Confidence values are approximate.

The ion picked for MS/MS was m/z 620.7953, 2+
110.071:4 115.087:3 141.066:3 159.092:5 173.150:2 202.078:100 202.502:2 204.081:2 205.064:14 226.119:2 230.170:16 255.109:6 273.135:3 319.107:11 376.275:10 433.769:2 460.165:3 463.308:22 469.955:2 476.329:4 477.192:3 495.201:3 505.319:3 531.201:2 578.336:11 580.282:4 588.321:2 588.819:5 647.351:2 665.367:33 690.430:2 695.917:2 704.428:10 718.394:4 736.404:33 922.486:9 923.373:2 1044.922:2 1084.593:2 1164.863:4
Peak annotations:
y1 +K[TMT6plex]: 376.275
y2 +S: 463.308
y3 +D: 578.336
y4 +S: 665.367
y5 +A: 736.404
y6 +W: 922.486
b2 +M[Oxidation]G: 205.064
b3 +N: 319.107
y4-H2O: 647.351
y5-H2O: 718.394
b2-CH4SO: 141.066
b3-CH4SO: 255.109
imm. W: 159.092
tag ion: 230.170
ID: M[Oxidation]GNWASDSK[TMT6plex] 0.99
Mods: oxidation on M1 and a TMT 6/10/11-plex tag on K9
Formula: C49[13C]4H82N13[15N]O18S
Theoretical neutral mass: 1239.5757 Da
Mass error: +0.3 ppm
Share of listed intensity explained: 51%
Cleavages seen: 7 of 8
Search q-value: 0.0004
Protein match: Isocitrate dehydrogenase [NADP] (AOB46_01205, A0A0N0IXX7)
Protein positions: 163-171
Order not fixed by the main ion series: M1-G2

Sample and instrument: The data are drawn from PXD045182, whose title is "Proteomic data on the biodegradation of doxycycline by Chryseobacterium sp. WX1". The biological material was derived from Chryseobacterium sp. P567. Cells lysed in 8 M urea/1% SDS with sonication, BCA quantified, reduced, alkylated, digested; peptides TMT-labelled, pooled, fractionated by high-pH C18 UPLC; fractions analysed on Orbitrap Exploris 480. Recorded for this sample: strain: WX1; material: cells; time: 24 h; medium: doxycycline degradation medium. The enzyme used for digestion was trypsin. Spectra from Orbitrap Exploris 480, fragmentation method HCD.